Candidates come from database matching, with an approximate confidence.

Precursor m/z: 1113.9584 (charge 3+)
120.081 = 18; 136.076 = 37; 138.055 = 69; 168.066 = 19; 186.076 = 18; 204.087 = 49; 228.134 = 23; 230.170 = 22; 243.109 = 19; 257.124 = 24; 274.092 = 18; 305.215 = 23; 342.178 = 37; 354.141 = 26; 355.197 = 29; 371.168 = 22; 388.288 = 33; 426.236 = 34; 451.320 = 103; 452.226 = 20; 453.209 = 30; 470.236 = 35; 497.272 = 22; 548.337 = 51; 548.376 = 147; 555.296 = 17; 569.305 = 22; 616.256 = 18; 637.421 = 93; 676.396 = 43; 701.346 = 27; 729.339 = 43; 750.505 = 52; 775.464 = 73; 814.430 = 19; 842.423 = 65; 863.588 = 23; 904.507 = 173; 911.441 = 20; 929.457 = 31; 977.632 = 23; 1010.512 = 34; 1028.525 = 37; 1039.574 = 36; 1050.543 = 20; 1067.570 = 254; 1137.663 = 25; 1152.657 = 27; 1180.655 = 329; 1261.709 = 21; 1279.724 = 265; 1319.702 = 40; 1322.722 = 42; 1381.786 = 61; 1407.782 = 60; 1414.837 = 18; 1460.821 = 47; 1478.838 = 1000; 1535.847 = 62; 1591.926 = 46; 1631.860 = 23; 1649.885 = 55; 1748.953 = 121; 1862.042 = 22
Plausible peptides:
#1 K(+304.21)DQVEYLVQQNVIPPFC(+57.02)NLLSVK(+304.21): near certain
Mods: a TMTpro tag on K1, carbamidomethylation on C17 and a TMTpro tag on K23
Formula: C140[13C]14H249N33[15N]4O42S
Calculated mass: 3338.8558 Da
Precursor error: -0.7 ppm
Share of listed intensity explained: 79%
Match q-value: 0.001
Protein: Importin subunit alpha (Kpna3, Q56R18)
Taxon: Rattus norvegicus
Order taken from the database: K1-D2, P15-F16, S21-V22
Annotated peaks:
y1: 451.32
y3: 637.42
y4: 750.51
y5: 863.59
y6: 977.63
y7: 1137.66
y9: 1381.79
y10: 1478.84
y11: 1591.93
b2: 548.34
b3: 676.40
b4: 775.46
b5: 904.51
b6: 1067.57
b7: 1180.66
b8: 1279.72
b9: 1407.78
b10: 1535.85
b11: 1649.89
b12: 1748.95
b13: 1862.04
y10-18: 1460.82
b6-17: 1050.54
b8-18: 1261.71
b11-18: 1631.86
a6: 1039.57
a7: 1152.66
int(QV): 228.13
int(QN): 243.11
int(QQ): 257.12
int(QNV): 342.18
int(QQN): 371.17
int(VQQN): 470.24
int(PPFC(+57.02)N): 616.26
int(PPFC(+57.02)NL): 729.34
immonium F: 120.08
immonium Y: 136.08
intact tag: 305.22

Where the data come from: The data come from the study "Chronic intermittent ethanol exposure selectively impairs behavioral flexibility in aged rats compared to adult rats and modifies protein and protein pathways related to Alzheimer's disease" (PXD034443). The sample was taken from Rattus norvegicus. Conditions of this sample: material: hippocampus; time: young adult (8 weeks old at start); tmt mix: ethanol gavage and water gavage rats; fraction: 13. Proteolysis: trypsin. Instrument of acquisition: Q Exactive HF.